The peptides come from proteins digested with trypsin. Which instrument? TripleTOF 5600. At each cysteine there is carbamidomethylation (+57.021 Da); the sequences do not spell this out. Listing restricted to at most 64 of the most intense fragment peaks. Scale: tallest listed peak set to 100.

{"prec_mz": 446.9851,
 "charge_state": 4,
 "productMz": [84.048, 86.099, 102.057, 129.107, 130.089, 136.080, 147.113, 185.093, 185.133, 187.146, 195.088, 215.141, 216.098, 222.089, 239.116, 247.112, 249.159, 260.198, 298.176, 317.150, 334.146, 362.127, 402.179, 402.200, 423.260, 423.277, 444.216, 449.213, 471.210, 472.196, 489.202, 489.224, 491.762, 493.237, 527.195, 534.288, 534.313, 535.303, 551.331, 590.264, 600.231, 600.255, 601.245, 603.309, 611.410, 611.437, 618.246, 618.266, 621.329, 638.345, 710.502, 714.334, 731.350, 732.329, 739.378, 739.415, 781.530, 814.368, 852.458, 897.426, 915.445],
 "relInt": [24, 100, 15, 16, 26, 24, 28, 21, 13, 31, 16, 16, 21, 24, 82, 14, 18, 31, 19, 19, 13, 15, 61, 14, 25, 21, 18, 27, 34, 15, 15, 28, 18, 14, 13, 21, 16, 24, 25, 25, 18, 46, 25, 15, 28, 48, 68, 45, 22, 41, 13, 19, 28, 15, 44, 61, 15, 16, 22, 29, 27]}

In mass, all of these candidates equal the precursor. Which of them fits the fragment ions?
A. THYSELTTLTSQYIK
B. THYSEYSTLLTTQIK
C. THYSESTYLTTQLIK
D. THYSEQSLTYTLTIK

Final answer: A, THYSELTTLTSQYIK. Ion types: b and y; matched: 9 for A, 6 for B, 7 for C and 6 for D.

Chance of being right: 99%
Fragment matches: 86.099 = Imm-L/I, 147.113 = y1, 239.116 = b2, 260.198 = y2, 402.179 = b3, 423.260 = y3, 489.202 = b4, 534.288 = y4-NH3, 600.231 = b5-H2O, 618.246 = b5, 621.329 = y5-NH3, 638.345 = y5, 731.350 = b6, 814.368 = b7-H2O